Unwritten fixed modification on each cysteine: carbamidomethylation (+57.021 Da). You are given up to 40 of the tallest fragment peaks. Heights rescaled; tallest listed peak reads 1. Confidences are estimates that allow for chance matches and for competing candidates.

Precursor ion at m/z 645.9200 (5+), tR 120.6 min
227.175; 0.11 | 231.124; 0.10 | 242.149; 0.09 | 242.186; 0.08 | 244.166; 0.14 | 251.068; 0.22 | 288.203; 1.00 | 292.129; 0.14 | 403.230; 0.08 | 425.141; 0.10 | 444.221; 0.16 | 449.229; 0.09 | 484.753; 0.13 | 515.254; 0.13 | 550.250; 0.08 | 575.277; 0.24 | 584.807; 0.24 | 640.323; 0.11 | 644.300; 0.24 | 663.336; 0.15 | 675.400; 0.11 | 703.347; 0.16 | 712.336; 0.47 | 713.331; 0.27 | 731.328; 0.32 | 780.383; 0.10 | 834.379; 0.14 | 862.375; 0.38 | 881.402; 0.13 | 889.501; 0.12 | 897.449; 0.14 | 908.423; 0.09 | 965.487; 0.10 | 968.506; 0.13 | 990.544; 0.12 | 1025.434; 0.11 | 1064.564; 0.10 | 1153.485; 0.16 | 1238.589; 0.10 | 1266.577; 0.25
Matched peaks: 288.203 -> y2 +LR, 403.230 -> y3 +D, 575.277 -> y5 +GD, 712.336 -> y6 +H, 897.449 -> y8 +GK, 449.229 -> y8++, 968.506 -> y9 +A, 484.753 -> y9++, 584.807 -> y11++ +SL, 444.221 -> b4, 515.254 -> b5 +A, 644.300 -> b6 +E, 731.328 -> b7 +S, 862.375 -> b8 +M, 1025.434 -> b9 +Y, 1153.485 -> b10 +Q, 1266.577 -> b11 +I, 908.423 -> b15++, 1064.564 -> y10-NH3, 640.323 -> y12-NH3++, 713.331 -> b7-H2O, 834.379 -> a8, 1238.589 -> a11, 242.149 -> QI internal, 242.186 -> IK internal, 292.129 -> YQ internal, 425.141 -> HGDD internal, 550.250 -> KYEE internal
Match: SRAEAESMYQIKYEELQSLAGKHGDDLR picked at isotope +1
Conf.: very likely
PTMs: none; Chemical formula: C137H218N40O48S; Calculated monoisotopic mass: 3223.5568 Da; From protein: Keratin, type II cytoskeletal 8 (KRT8, P05787); Position in protein: 274-301; Protein's organism: Homo sapiens; Observed mass: 3224.564 Da (M+1 peak)

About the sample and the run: The sample is from Homo sapiens. The sample: material: colon mucosa biopsy (sigmoid); clinical group: ulcerative colitis (non-inflamed tissue); method: nanoLC C18, Q Exactive Plus, positive DDA, label-free. Proteolysis: trypsin. Fragmentation | HCD.